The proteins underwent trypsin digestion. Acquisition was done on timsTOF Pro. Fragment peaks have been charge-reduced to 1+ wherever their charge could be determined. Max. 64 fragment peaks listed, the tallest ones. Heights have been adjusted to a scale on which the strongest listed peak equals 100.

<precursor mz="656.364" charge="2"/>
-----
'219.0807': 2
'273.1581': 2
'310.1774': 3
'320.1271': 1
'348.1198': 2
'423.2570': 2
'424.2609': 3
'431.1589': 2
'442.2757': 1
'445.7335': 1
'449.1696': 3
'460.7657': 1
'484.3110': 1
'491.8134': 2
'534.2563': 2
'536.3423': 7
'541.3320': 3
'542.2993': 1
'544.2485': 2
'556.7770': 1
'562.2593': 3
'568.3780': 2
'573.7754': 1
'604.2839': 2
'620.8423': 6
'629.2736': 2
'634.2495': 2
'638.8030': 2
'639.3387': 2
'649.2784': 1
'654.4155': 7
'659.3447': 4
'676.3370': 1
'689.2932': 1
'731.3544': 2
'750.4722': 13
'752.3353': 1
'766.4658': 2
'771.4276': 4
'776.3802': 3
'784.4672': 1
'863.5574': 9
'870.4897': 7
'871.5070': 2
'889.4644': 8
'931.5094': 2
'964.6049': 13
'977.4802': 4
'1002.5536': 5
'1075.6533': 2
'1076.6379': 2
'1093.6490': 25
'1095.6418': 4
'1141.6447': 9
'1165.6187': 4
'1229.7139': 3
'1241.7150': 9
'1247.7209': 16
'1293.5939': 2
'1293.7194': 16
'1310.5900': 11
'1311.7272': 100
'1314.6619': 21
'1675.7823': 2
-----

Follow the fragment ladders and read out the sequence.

Precursor m/z 656.364, charge 2+, neutral mass 1310.713 Da.

The y series is read from the C-terminus and starts from water plus a proton (19.018):
y2 310.1774: +291.1596 = perhaps K + Y (order unknown)
y3 423.2570: +113.0796 = L/I
y4 536.3423: +113.0853 = L/I
y 750.4722: +214.1299 = perhaps L/I + T (order unknown)
y 863.5574: +113.0852 = L/I
y 964.6049: +101.0475 = T
y 1093.6490: +129.0441 = E
From the final y ion to the whole peptide (MH+): 218.07 = perhaps A + M(+15.99), or M + S (order unknown)

b series, read from the N-terminus, starting from a proton (1.007):
b2 219.0807: +218.0734 = perhaps A + M(+15.99), or M + S (order unknown)
b3 348.1198: +129.0391 = E
b4 449.1696: +101.0498 = T
b5 562.2593: +113.0897 = L/I
b 776.3802: +214.1209 = perhaps L/I + T (order unknown)
b 889.4644: +113.0842 = L/I
b 1002.5536: +113.0892 = L/I
b 1165.6187: +163.0651 = Y
Between the last b ion and the whole peptide (MH+ - H2O): 128.09 = K

Result: (218.0734 Da)ETL(214.1209 Da)LLYK, incomplete where a mass is shown. Mass does not tell L from I, so L stands for either.

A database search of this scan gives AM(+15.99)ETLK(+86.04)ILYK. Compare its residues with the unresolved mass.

The gap of 218.0734 is AM(+15.99), calculated 218.073.
The gap of 214.1209 is K(+86.04), calculated 214.132.
Total: 1310.716 Da calculated, 1310.713 Da from the precursor.

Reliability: 90%
Ions assigned: 219.0807 -> b2 | 310.1774 -> y2 | 320.1271 -> a3 | 348.1198 -> b3 | 423.2570 -> y3 | 431.1589 -> b4-H2O | 449.1696 -> b4 | 534.2563 -> a5 | 536.3423 -> y4 | 544.2485 -> b5-H2O | 562.2593 -> b5 | 620.8423 -> y9++ | 750.4722 -> y5 | 776.3802 -> b6 | 863.5574 -> y6 | 889.4644 -> b7 | 964.6049 -> y7 | 1002.5536 -> b8 | 1075.6533 -> y8-H2O | 1076.6379 -> y8-NH3 | 1093.6490 -> y8 | 1165.6187 -> b9 | 1311.7272 -> precursor